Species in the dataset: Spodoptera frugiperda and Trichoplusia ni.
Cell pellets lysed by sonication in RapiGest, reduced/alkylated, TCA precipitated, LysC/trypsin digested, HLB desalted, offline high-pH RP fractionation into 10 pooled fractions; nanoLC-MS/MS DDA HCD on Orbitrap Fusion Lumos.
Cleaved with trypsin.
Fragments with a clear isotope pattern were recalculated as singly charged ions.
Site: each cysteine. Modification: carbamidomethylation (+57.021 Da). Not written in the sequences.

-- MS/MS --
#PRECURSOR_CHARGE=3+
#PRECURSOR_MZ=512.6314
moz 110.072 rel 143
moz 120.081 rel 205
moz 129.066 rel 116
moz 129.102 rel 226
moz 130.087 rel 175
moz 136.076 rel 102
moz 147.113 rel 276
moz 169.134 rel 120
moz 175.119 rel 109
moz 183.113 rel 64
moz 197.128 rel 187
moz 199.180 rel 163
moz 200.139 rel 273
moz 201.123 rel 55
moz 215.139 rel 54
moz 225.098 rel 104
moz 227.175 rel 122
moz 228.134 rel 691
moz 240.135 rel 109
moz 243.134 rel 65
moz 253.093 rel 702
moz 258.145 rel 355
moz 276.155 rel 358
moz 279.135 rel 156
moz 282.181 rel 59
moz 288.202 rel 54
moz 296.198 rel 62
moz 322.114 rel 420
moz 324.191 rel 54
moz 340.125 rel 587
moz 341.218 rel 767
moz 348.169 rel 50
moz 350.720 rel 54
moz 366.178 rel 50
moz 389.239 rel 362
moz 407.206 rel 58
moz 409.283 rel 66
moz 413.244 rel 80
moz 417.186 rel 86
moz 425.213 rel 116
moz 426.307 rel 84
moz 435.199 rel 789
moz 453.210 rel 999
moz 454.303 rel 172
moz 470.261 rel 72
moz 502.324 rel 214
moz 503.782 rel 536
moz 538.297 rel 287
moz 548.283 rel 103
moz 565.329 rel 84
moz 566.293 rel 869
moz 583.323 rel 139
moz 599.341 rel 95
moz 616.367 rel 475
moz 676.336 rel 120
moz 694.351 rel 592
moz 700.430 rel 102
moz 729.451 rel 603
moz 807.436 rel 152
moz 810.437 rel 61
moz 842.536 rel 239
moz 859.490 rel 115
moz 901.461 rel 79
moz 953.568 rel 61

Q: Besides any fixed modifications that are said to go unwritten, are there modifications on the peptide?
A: Nope.

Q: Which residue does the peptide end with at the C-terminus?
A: K, that is, lysine.

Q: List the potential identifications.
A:
* DHSLIQILNLIEK, probability 99%

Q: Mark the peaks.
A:
imm H: 110.072
y_1-H2O: 129.102
y_1-NH3: 130.087
y_1: 147.113
internal SL-H2O: 183.113
internal LI-CO: 199.180
internal LN-CO: 200.139
internal SL: 201.123
internal IE-CO: 215.139
a_2: 225.098
internal LI: 227.175
internal LN: 228.134
internal IE: 243.134
b_2: 253.093
y_2-H2O: 258.145
y_2: 276.155
b_3-H2O: 322.114
b_3: 340.125
internal ILN: 341.218
y_3: 389.239
a_4: 425.213
b_4-H2O: 435.199
b_4: 453.210
internal ILNL: 454.303
internal NLIE: 470.261
y_4: 502.324
a_5: 538.297
b_5-H2O: 548.283
b_5: 566.293
y_5-NH3: 599.341
y_5: 616.367
b_6-H2O: 676.336
b_6: 694.351
y_6: 729.451
b_7: 807.436
y_7: 842.536
y_8-NH3: 953.568

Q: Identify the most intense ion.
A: The peak at m/z 453.210 belongs to b_4, i.e. the first 4 residues (DHSL), charge 1+.

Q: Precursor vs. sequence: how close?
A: Calculated m/z 512.6312 implies an error of +0.3 ppm.

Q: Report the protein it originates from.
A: SFRICE_003790 (SFRICE_003790, A0A2H1VIS5, Spodoptera frugiperda), residues 2445 to 2457 (not unique: other genes encoding it, 1).

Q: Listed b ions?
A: b2, b3, b4, b5, b6 and b7.